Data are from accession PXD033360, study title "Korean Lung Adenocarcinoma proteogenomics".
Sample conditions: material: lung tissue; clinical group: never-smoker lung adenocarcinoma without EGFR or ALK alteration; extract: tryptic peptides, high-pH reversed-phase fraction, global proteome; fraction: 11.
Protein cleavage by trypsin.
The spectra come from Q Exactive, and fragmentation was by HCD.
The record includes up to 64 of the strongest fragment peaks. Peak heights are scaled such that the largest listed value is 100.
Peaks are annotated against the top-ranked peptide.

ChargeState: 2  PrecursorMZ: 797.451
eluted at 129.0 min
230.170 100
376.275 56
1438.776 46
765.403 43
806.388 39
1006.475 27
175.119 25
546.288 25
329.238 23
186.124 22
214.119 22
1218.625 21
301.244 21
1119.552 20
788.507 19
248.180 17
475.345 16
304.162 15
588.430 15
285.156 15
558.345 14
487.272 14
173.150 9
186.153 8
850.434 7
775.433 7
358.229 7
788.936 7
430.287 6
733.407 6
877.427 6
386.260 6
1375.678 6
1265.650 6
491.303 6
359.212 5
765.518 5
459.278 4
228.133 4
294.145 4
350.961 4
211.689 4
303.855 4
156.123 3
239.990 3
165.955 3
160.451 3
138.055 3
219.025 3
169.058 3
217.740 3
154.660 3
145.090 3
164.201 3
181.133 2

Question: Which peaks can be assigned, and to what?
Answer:
y(1)+ 376.275
y(2)+ 475.345
y(3)+ 588.430
y(5)+ 788.507
y(9)+ 1265.650
b(1)+ 329.238
b(2)+ 430.287
b(5)+ 806.388
b(6)+ 877.427
b(7)+ 1006.475
b(8)+ 1119.552
b(9)+ 1218.625
a(1)+ 301.244
p-NH3++ 788.936
whole tag 230.170

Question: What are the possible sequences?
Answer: {"[TMT6plex]-VTC[Carbamidomethyl]TN[Deamidated]AELVK[TMT6plex]": "99%"}

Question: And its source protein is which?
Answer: Complement C5 (C5, P01031), residues 1604 to 1613.

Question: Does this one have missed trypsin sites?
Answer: No missed cleavages.